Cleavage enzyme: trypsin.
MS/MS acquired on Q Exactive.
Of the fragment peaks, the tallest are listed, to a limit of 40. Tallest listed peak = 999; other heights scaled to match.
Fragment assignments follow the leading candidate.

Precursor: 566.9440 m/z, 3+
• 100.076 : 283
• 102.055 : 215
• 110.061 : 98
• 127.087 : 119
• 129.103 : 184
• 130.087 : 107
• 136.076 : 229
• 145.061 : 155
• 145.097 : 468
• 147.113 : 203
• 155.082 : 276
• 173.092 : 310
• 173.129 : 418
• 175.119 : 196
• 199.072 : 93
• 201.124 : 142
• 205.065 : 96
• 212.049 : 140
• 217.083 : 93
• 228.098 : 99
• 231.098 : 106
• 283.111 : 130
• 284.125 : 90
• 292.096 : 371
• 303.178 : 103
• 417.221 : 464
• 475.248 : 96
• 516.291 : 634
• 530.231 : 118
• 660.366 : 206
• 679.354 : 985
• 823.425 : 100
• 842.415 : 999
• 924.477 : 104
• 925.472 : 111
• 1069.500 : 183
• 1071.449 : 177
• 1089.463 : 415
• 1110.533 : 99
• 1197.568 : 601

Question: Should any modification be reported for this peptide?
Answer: No, nothing to report.

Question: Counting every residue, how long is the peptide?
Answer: It has 16 residues.

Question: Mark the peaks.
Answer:
E immonium	102.06
y1-H2O	129.10
y1-NH3	130.09
Y immonium	136.08
a2	145.10
y1	147.11
b2-H2O	155.08
b2	173.09
b3-H2O	284.13
y4	475.25
y6	660.37
y7	823.43
y8	924.48
y8 M+1	925.47
y10	1110.53
y11	1197.57

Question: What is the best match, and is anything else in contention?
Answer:
  ATESISGETYGKDNVK, 0.99

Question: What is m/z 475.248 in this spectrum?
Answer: The m/z 475.248 peak is y4, meaning the last 4 residues (DNVK), charge 1+.